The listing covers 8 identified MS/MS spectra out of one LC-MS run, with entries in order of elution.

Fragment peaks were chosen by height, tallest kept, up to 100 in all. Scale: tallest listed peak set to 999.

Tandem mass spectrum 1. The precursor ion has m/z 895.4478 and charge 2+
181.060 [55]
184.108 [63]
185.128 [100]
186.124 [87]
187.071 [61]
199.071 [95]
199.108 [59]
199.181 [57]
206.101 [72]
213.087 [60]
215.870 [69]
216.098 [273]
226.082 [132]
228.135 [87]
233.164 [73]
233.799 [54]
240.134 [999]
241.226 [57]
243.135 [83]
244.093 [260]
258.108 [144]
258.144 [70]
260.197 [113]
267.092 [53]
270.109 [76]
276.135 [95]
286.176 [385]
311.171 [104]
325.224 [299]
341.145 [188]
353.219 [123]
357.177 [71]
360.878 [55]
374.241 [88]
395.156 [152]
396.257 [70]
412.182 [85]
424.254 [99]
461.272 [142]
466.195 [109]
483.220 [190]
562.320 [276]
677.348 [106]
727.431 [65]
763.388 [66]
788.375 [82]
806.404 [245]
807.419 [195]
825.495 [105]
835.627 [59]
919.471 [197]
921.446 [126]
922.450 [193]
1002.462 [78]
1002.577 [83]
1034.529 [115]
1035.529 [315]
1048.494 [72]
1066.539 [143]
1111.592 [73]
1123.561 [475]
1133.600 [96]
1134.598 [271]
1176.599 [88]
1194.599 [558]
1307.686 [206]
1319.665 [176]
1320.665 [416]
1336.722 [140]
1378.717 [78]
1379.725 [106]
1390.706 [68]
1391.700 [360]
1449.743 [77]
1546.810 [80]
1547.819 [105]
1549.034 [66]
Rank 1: NEPAAIAGFLEDTSNLK
Probability correct: 99%
Also possible: -
Monoisotopic mass: 1788.8894 Da; Mass error: -4.7 ppm; Species: Chlorobaculum tepidum; Order not fixed by the main ion series: N1-E2, L10-E11, L16-K17
Ions assigned: y2 (260.20) | y3 (374.24) | y4 (461.27) | y5 (562.32) | y6 (677.35) | y8 (919.47) | y9 (1066.54) | y10 (1123.56) | y11 (1194.60) | y12 (1307.69) | y13 (1378.72) | y14 (1449.74) | y15 (1546.81) | b2 (244.09) | b3 (341.15) | b4 (412.18) | b5 (483.22) | y7-H2O (788.38) | y11-H2O (1176.60) | b2-H2O (226.08) | b4-NH3 (395.16) | b5-NH3 (466.20) | a2 (216.10) | int PAA (240.13) | int AGF (276.14) | int PAAI (353.22) | int PAAIA (424.25) | y13 isotope (1379.73) | y15 isotope (1547.82)
Probably mixed in: TALLAGEVIDTSVMNVR (2+, m/z 894.98): b3 (286.18) | y8 (921.45) | y9 (1034.53) | y10 (1133.60) | y12 (1319.67) | y13 (1390.71)

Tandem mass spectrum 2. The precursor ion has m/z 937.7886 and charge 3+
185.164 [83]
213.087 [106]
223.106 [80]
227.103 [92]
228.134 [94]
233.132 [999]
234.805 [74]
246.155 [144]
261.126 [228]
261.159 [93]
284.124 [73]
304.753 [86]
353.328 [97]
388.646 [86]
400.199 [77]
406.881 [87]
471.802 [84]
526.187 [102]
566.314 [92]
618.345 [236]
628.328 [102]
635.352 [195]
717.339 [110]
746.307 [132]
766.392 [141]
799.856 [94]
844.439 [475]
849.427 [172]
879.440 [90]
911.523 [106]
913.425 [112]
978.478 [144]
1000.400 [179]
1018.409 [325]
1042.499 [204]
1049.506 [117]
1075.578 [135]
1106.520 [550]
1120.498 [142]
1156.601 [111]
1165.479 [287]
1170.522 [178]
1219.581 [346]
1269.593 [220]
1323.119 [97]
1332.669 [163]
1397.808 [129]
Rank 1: M(+15.99)LPFDNKNEFQVIIDM(+15.99)PEGTALEK
Probability correct: 90%
Also possible: -
Monoisotopic mass: 2810.3507 Da; Mass error: -2.4 ppm; Species: Chlorobaculum tepidum; Order not fixed by the main ion series: M1-L2, P3-V12, I14-M16, P17-E18, G19-K24
Ions assigned: y6 (618.35) | y8 (844.44) | y11 (1219.58) | y12 (1332.67) | b2 (261.13) | y10-CH4SO (1042.50) | a2 (233.13) | int PEG (284.12)
Probably mixed in: YVHDTGDTEFLNSYGAEM(+15.99)MFEIAR (3+, m/z 938.08): y2 (246.16) | b3 (400.20) | y5 (635.35) | y6 (766.39) | y7 (913.43) | b9 (1018.41) | b10 (1165.48) | y10 (1170.52)

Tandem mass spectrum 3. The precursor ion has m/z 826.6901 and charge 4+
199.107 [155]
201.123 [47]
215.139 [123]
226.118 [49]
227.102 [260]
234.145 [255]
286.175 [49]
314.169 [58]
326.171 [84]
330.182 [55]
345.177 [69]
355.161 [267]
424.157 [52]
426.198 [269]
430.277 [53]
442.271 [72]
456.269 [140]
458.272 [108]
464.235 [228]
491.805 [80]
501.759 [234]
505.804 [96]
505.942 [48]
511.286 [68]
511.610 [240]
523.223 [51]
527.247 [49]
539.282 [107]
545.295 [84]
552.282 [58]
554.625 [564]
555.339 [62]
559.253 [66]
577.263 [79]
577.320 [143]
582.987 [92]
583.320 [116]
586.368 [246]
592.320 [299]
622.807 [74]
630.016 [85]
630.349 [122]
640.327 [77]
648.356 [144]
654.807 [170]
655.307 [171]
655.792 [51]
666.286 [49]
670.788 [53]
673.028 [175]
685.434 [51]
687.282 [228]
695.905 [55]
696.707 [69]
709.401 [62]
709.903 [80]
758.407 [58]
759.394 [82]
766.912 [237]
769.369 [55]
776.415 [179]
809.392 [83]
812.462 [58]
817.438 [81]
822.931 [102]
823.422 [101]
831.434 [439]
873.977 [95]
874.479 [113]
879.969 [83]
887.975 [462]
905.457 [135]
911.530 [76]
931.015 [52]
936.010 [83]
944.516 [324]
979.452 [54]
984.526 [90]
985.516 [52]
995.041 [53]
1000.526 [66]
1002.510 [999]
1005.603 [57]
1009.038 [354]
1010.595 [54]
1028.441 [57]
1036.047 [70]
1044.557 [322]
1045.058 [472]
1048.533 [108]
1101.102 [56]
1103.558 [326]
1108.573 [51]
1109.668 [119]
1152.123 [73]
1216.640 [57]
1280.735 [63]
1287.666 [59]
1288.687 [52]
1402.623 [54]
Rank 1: RTSIKPEVVVGNHDELLEALTPEQAITESK
Probability correct: 99%
Also possible: -
Monoisotopic mass: 3302.7358 Da; Mass error: -1.4 ppm; Species: Chlorobaculum tepidum; Order not fixed by the main ion series: R1-I4, P6-E7, G11-N12, T27-E28, S29-K30
Ions assigned: y2 (234.15) | y4 (464.24) | y5 (577.32) | y6 (648.36) | y7 (776.42) | y8 (905.46) | y9 (1002.51) | y9(2+) (501.76) | y10 (1103.56) | y10(2+) (552.28) | y11 (1216.64) | b4 (458.27) | b5 (586.37) | b7 (812.46) | b8 (911.53) | b8(2+) (456.27) | b9 (1010.60) | b9(2+) (505.80) | b10 (1109.67) | b10(2+) (555.34) | b12 (1280.74) | b13(2+) (709.40) | b14(2+) (766.91) | b14(3+) (511.61) | b15(2+) (831.43) | b15(3+) (554.63) | b16(2+) (887.98) | b16(3+) (592.32) | b17(2+) (944.52) | b17(3+) (630.02) | b18(2+) (1009.04) | b18(3+) (673.03) | b19(2+) (1044.56) | b19(3+) (696.71) | b20(2+) (1101.10) | y3-H2O (345.18) | y6-H2O (630.35) | y7-H2O (758.41) | y7-NH3 (759.39) | b17-NH3(2+) (936.01) | b18-NH3(2+) (1000.53) | b19-NH3(2+) (1036.05) | a4 (430.28) | int TP (199.11) | int SI (201.12) | int LT (215.14) | int PE (227.10) | int ALT (286.18) | int LEA (314.17) | int PEV (326.17) | int PEQ (355.16) | int GNHD (424.16) | int PEQA (426.20) | int PEQAI (539.28) | int PEQAIT (640.33) | b13(2+) isotope (709.90) | b19(2+) isotope (1045.06)

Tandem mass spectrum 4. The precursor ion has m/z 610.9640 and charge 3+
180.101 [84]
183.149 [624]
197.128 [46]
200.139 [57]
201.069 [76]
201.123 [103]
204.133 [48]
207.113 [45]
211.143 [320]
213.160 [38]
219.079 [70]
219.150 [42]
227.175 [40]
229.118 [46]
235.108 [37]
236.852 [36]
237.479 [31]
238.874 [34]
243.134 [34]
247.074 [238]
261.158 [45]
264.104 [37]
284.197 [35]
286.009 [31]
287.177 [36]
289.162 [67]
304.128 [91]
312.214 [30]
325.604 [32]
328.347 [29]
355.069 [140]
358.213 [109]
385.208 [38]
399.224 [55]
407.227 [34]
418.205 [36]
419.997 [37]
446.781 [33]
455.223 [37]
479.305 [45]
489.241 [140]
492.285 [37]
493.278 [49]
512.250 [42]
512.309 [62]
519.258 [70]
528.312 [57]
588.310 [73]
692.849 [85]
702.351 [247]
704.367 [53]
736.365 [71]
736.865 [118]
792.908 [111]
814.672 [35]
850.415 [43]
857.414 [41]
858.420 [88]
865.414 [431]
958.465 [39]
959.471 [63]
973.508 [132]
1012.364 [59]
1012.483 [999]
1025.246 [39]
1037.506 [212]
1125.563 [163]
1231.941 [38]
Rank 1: MDLSSFLPFRDEM(+15.99)VK
Probability correct: 90%
Also possible: -
Monoisotopic mass: 1829.8692 Da; Mass error: +0.5 ppm; Species: Chlorobaculum tepidum; Order not fixed by the main ion series: S5-L7, P8-K15
Ions assigned: y8 (1037.51) | y8(2+) (519.26) | y11(2+) (692.85) | y12(2+) (736.37) | y13(2+) (792.91) | y14(2+) (850.42) | b2 (247.07) | y8-CH4SO (973.51) | y12-CH4SO(2+) (704.37) | a2 (219.08) | y12(2+) isotope (736.87)

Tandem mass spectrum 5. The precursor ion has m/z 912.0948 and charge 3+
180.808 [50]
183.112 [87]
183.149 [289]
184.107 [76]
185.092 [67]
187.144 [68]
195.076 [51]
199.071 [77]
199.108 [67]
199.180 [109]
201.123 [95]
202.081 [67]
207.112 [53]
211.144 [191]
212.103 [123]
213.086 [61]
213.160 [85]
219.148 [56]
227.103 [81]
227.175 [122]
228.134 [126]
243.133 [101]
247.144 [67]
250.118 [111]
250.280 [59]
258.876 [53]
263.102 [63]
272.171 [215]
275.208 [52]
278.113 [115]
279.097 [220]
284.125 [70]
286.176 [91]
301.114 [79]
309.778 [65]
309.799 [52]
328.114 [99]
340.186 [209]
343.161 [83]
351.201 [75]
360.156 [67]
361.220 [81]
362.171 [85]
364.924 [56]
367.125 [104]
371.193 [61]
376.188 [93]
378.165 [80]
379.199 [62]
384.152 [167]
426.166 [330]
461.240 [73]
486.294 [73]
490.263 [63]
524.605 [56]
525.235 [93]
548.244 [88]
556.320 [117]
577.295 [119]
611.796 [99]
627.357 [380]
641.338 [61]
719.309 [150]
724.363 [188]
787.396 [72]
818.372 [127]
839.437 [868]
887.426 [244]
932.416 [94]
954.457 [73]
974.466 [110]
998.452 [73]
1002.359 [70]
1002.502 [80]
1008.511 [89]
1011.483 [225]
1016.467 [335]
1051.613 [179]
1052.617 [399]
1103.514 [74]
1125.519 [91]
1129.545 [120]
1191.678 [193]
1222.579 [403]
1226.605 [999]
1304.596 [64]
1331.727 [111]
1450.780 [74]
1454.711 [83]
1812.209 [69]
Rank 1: TM(+15.99)GVDQAVNYANDLPLEYFSEVSR
Probability correct: 99%
Also possible: -
Monoisotopic mass: 2733.2592 Da; Mass error: +1.2 ppm; Species: Chlorobaculum tepidum; Order not fixed by the main ion series: T1-A7, Y10-N12, D13-L14, V22-R24
Ions assigned: y3 (361.22) | y4 (490.26) | y5 (577.30) | y6 (724.36) | y7 (887.43) | y8 (1016.47) | y9 (1129.55) | y10 (1226.61) | y12 (1454.71) | b7 (719.31) | b8 (818.37) | b9 (932.42) | y8-H2O (998.45) | b2-CH4SO (185.09) | int AND (301.11) | int PLE (340.19) | int VDQ (343.16)

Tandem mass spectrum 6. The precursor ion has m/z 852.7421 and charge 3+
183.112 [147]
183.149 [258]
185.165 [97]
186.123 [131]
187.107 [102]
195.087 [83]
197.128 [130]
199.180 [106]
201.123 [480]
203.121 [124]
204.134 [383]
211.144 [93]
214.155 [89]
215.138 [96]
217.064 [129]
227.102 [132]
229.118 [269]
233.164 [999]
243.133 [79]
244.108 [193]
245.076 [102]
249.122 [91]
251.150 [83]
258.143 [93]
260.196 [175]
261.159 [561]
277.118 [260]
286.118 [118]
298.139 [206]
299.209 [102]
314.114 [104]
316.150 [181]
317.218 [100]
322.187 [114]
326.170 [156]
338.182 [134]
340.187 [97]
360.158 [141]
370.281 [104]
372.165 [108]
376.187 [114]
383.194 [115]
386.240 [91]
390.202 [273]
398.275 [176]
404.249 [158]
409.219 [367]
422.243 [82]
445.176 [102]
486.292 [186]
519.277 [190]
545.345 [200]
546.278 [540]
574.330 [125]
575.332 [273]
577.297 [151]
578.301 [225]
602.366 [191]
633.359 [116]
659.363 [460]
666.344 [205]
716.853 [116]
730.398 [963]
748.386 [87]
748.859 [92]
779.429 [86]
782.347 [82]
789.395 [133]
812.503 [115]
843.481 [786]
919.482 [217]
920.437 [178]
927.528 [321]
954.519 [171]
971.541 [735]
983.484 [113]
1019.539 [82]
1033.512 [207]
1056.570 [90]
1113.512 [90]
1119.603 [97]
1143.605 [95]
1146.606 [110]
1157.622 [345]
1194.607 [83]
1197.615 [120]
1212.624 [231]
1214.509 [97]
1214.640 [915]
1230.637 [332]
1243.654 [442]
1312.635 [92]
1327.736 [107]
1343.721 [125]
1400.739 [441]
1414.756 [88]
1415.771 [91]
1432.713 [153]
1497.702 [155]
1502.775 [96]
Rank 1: IFEVM(+15.99)VEGHWETVGM(+15.99)LFDSLGK
Probability correct: 90%
Also possible: -
Monoisotopic mass: 2555.2076 Da; Mass error: -1.2 ppm; Species: Chlorobaculum tepidum; Order not fixed by the main ion series: I1-F2, V4-W10, E11-V13, G14-M15, G21-K22
Ions assigned: y2 (204.13) | y3 (317.22) | y4 (404.25) | y5 (519.28) | y6 (666.34) | y7 (779.43) | y9 (983.48) | y12 (1312.64) | b2 (261.16) | b3 (390.20) | y2-H2O (186.12) | y2-NH3 (187.11) | y3-H2O (299.21) | y4-H2O (386.24) | y9-CH4SO (919.48) | y11-CH4SO (1119.60) | a2 (233.16)

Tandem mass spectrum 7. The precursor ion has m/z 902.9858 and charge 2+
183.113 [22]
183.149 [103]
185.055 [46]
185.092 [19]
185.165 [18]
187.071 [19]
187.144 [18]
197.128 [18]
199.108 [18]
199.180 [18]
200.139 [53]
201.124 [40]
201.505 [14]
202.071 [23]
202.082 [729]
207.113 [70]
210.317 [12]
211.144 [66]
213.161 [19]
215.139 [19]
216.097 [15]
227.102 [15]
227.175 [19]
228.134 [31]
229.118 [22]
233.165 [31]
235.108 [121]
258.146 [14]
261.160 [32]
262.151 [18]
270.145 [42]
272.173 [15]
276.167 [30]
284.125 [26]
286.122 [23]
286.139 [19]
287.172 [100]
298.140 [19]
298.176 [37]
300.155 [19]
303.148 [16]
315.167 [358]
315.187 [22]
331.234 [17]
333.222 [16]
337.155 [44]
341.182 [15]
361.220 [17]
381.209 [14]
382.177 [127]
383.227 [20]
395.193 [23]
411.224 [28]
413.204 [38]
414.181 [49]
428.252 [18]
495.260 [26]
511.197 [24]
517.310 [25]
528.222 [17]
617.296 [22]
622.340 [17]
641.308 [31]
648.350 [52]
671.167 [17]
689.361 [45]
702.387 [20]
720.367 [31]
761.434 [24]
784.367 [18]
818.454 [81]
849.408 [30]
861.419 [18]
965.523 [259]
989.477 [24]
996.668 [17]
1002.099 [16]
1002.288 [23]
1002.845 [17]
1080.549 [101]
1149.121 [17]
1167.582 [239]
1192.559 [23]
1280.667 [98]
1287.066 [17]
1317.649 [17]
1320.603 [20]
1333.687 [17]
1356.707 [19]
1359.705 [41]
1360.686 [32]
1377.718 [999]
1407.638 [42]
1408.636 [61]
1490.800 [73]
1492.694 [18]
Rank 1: SNILPLSDFGIMQITR
Probability correct: 99%
Also possible: -
Monoisotopic mass: 1803.9553 Da; Mass error: +1.0 ppm; Species: Chlorobaculum tepidum; Order not fixed by the main ion series: S1-N2, Q13-I14, T15-R16
Ions assigned: y2 (276.17) | y4 (517.31) | y5 (648.35) | y6 (761.43) | y7 (818.45) | y8 (965.52) | y9 (1080.55) | y10 (1167.58) | y11 (1280.67) | y12 (1377.72) | y12(2+) (689.36) | y13 (1490.80) | b2 (202.08) | b3 (315.17) | b4 (428.25) | y12-H2O (1359.71) | y12-NH3 (1360.69) | b2-NH3 (185.06) | b3-NH3 (298.14) | b4-NH3 (411.22) | a3 (287.17) | int LS-H2O (183.11) | int LP-CO (183.15) | int IT-CO (187.14) | int IT-H2O (197.13) | int IL-CO (199.18) | int NI-CO (200.14) | int LS (201.12) | int LP (211.14) | int IT (215.14) | int IL (227.18) | int NI (228.13) | int PLS (298.18) | int PLSD (413.20) | int PLSDFG (617.30)

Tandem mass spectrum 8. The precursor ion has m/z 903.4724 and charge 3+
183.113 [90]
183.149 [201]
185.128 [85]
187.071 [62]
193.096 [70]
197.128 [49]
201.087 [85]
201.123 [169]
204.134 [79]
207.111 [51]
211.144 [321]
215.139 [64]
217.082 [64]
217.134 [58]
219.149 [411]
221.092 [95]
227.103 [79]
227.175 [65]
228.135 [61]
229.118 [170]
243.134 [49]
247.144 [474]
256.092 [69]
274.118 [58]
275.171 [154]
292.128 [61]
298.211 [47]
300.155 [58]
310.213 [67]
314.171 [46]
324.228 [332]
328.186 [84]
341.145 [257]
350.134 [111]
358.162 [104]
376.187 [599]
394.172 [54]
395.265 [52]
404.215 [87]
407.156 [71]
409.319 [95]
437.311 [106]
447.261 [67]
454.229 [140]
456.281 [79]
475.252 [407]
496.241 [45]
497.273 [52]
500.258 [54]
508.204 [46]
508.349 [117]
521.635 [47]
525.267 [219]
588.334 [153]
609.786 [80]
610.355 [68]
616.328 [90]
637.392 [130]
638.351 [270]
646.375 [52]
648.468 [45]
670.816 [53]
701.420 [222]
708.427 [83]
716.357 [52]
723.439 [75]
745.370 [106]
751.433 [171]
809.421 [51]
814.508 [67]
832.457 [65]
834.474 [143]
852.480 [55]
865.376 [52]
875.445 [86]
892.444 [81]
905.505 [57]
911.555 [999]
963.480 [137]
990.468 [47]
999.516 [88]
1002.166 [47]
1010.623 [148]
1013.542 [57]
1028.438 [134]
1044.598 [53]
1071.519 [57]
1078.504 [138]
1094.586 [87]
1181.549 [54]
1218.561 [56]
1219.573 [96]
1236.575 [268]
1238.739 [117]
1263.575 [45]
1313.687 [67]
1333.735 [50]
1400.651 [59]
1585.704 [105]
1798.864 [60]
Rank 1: KTASLDEFADTGYADLVPLLIAEAGK
Probability correct: 99%
Also possible: -
Monoisotopic mass: 2707.3956 Da; Mass error: -0.1 ppm; Species: Chlorobaculum tepidum; Order not fixed by the main ion series: K1-D6, T11-G12, Y13-A14, G25-K26
Ions assigned: y2 (204.13) | y3 (275.17) | y4 (404.22) | y5 (475.25) | y6 (588.33) | y7 (701.42) | y8 (814.51) | y9 (911.56) | y9(2+) (456.28) | y10 (1010.62) | y12 (1238.74) | b6 (616.33) | b7 (745.37) | b8 (892.44) | b9 (963.48) | b10 (1078.50) | b12 (1236.58) | b15 (1585.70) | b6-NH3(2+) (300.16) | b12-H2O (1218.56) | b12-H2O(2+) (609.79) | int GYA (292.13) | int LIA (298.21) | int LVP (310.21) | int IAE (314.17) | int PLL (324.23) | int DLV (328.19) | int YAD (350.13) | int LDE (358.16) | int GYAD (407.16) | int PLLI (437.31) | int PLLIA (508.35) | int PLLIAE (637.39)

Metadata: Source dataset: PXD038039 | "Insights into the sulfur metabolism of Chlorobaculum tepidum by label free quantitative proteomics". Organism: Chlorobaculum tepidum TLS. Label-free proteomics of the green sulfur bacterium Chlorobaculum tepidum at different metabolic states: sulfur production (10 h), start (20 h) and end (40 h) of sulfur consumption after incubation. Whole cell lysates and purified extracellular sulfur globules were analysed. Conditions of this sample: material: whole cell lysate; time: 20 hours post incubation. The peptides come from proteins digested with trypsin. Fragmentation mode: HCD.